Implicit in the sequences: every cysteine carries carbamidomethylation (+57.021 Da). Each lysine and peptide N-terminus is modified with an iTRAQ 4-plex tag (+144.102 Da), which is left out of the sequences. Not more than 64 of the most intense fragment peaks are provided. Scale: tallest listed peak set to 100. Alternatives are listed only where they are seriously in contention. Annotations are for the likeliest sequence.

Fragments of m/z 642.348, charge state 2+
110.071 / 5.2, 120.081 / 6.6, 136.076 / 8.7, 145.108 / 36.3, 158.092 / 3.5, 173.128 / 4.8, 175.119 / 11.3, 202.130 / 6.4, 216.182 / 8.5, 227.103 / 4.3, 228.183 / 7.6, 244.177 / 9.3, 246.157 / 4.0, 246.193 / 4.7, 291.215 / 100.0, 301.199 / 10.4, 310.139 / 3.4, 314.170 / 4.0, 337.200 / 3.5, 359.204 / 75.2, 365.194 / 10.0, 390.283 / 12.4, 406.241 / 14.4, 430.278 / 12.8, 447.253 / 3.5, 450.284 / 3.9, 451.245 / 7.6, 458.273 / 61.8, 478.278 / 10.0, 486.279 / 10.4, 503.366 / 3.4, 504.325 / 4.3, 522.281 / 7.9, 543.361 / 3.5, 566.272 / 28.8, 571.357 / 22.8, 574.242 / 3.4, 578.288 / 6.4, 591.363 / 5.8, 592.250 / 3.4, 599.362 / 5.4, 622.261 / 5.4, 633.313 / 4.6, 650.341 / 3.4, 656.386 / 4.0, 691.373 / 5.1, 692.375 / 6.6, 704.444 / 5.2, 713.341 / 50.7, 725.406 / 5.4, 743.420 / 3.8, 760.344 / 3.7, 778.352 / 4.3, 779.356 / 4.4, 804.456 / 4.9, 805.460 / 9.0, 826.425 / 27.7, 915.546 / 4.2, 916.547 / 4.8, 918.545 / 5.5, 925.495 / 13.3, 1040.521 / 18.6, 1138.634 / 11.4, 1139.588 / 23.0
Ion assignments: 291.215 -> y1, 406.241 -> y2, 566.272 -> y3, 713.341 -> y4, 826.425 -> y5, 925.495 -> y6, 1040.521 -> y7, 244.177 -> b1, 359.204 -> b2, 458.273 -> b3, 571.357 -> b4, 216.182 -> a1, 430.278 -> a3, 543.361 -> a4, 120.081 -> imm(F), 145.108 -> intact tag
Candidate: VDVIFCDK (very high, 99%)
Molecular formula: C52[13C]6H94N12[15N]2O16S; Calculated monoisotopic mass: 1282.6835 Da; Backbone bonds with an ion: 7 of 7; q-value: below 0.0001; Protein match: Ubiquitin carboxyl-terminal hydrolase 7 (Usp7, Q6A4J8); Position in protein: 795-802; Taxon: Mus musculus; Precursor neutral mass: 1282.681 Da; Residues the ladder does not order: none

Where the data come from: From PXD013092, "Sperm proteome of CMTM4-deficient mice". The analysed material came from Mus musculus. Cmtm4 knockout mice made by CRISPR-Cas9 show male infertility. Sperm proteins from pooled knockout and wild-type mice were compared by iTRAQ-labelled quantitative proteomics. Recorded for this sample: material: sperm; itraq mix: Cmtm4 knockout and wild type. Protein cleavage by trypsin. Note that the instrument was Q Exactive.